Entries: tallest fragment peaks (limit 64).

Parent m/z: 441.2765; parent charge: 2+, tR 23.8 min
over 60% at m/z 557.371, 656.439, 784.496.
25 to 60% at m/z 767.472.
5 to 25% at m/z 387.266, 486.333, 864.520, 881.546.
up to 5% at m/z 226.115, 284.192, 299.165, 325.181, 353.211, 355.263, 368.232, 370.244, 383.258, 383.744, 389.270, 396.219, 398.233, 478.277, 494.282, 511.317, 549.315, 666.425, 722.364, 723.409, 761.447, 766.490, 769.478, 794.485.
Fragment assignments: 656.44 [y6], 784.50 [y7], 557.37 [y5], 767.47 [y7-NH3], 486.33 [y4], 881.55 [prec], 387.27 [y3], 226.12 [b2], 325.18 [b3], 370.24 [y3-NH3], 396.22 [b4], 383.26 [internal VAVI], 398.23 [internal QVAV], 284.19 [internal AVI], 299.17 [internal QVA]
Top candidate: PQVAVIVR
Estimated confidence: secure
Not ruled out: none
Elemental formula: C40H72N12O10; Intensity explained: 91%; From protein: Eukaryotic translation initiation factor 4 gamma 1 (EIF4G1, Q04637); Residues: 224-231; Neutral mass: 880.538 Da

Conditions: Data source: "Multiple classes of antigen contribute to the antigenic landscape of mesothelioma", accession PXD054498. Sampled organism(s): Homo sapiens. The study maps the HLA class I immunopeptidome of mesothelioma to find candidate vaccine antigens such as cancer-testis antigens, endogenous retrovirus peptides and modified peptides. This deposit holds four pleural effusion cell samples, one per patient with epithelioid mesothelioma, each analysed once; there is no control group. Pleural effusion cells lysed; HLA class I complexes immunoprecipitated with W6/32 on Protein A resin, eluted with 10% acetic acid, filtered through a 5 kDa cutoff; Evosep One Whisper 20 SPD, timsTOF Pro 2 DDA with iRT peptides. Recorded for this sample: material: pleural effusion cells; clinical group: epithelioid malignant pleural mesothelioma; extract: HLA class I peptides (W6/32 immunoprecipitation). Prep note: protease digestion skipped. The measurements were made on Bruker Daltonics timsTOF series.